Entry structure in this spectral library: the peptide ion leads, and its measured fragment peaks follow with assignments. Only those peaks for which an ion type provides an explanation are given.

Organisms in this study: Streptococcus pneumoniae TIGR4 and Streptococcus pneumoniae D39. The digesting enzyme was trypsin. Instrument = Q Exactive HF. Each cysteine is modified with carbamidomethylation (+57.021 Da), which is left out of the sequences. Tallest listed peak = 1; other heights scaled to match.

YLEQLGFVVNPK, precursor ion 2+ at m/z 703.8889
120.082	0.14 immonium F
136.076	0.98 immonium Y
244.166	0.35 y2
249.160	1.00 a2
277.156	0.37 b2
341.186	0.19 y3-17
358.212	0.29 y3
457.275	0.15 y4
556.340	0.19 y5
760.447	0.36 y7
873.523	0.19 y8
Est. probability: 99%

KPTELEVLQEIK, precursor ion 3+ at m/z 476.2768
102.055	0.58 immonium E
147.113	0.56 y1
226.157	0.34 b2
242.152	0.35 int. LQ
260.195	0.43 y2
371.197	0.70 int. LQE
456.247	0.47 b4
500.278	0.77 y4-17
517.298	0.87 y4
630.385	1.00 y5
698.377	0.93 b6
Est. probability: 99%

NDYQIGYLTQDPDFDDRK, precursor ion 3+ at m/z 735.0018
230.076	0.33 b2
244.091	0.19 int. QD
292.130	0.17 int. YQ
303.214	0.22 y2
334.178	0.20 int. IGY
376.107	0.19 b3-17
393.144	0.30 b3
418.240	0.28 y3
675.318	0.18 y11(2+)
680.326	0.28 y5
892.413	1.00 y7
1135.481	0.18 y9
1236.564	0.20 y10
Est. probability: 99%

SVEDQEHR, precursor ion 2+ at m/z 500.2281
72.082	0.08 immonium V
159.113	1.00 a2
175.119	0.17 y1
187.108	0.20 b2
276.632	0.04 y4-17(2+)
312.176	0.15 y2
398.172	0.08 y6-18(2+)
407.172	0.04 y6(2+)
441.215	0.05 y3
569.270	0.11 y4
684.297	0.07 y5
813.357	0.14 y6
Est. probability: 99%

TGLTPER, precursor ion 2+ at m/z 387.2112
70.065	0.11 immonium P
74.061	0.44 a1
86.098	0.91 immonium L/I
131.082	0.17 a2
143.118	0.11 int. GL-28
158.091	0.09 y1-17
159.076	0.30 b2
171.113	0.06 int. GL
175.119	1.00 y1
187.143	0.08 int. LT-28
215.139	0.09 int. LT
242.630	0.05 y4-18(2+)
254.149	0.08 b3-18
272.160	0.09 b3
304.163	0.06 y2
384.189	0.08 y3-17
401.214	0.49 y3
502.256	0.26 y4
615.347	0.06 y5
672.367	0.05 y6
Est. probability: 99%

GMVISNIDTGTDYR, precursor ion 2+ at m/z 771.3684
161.075	0.33 a2
175.118	0.12 y1
189.069	0.71 b2
201.125	0.07 int. IS
202.083	0.06 int. SN
288.138	0.46 b3
321.154	0.06 y2-17
338.182	1.00 y2
611.283	0.11 y5
712.331	0.54 y6
827.352	0.41 y7
940.432	0.15 y8
1054.468	0.23 y9
1141.518	0.60 y10
1254.593	0.18 y11
Est. probability: 99%